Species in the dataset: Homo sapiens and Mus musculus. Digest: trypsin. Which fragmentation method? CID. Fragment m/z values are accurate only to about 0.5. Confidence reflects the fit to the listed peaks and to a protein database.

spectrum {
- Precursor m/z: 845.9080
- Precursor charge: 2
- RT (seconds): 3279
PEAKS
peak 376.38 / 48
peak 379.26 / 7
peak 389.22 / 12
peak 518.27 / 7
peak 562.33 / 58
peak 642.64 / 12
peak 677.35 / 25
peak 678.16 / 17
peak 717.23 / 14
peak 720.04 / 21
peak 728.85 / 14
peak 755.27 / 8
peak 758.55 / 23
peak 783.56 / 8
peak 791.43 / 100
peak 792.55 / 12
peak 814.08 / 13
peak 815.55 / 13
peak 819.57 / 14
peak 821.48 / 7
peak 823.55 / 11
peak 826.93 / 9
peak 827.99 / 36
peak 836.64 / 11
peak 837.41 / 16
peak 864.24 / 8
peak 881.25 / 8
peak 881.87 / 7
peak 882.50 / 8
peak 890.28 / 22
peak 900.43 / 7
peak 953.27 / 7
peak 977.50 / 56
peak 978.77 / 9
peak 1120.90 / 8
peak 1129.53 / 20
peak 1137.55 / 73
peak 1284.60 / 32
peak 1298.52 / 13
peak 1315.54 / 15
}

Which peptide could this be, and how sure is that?
FSTAFC(cam)SVNDWK(tmt) - confident, 99%

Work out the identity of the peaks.
y1	376.38
a4	379.26
b4-H2O	389.22
y2	562.33
y3	677.35
y10-H2O++	720.04
y10++	728.85
y4	791.43
y4 isotope	792.55
b8	900.43
y6	977.50
b10	1129.53
y7	1137.55
y8	1284.60
b11-NH3	1298.52
b11	1315.54

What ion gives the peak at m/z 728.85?
It is y10++ at m/z 728.85: the last 10 residues (TAFCSVNDWK), charge 2+.

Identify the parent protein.
F-box only protein 30 (Fbxo30, Q8BJL1, Mus musculus), residues 683 to 694.

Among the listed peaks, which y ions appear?
y1, y2, y3, y4, y6, y7, y8 and y10.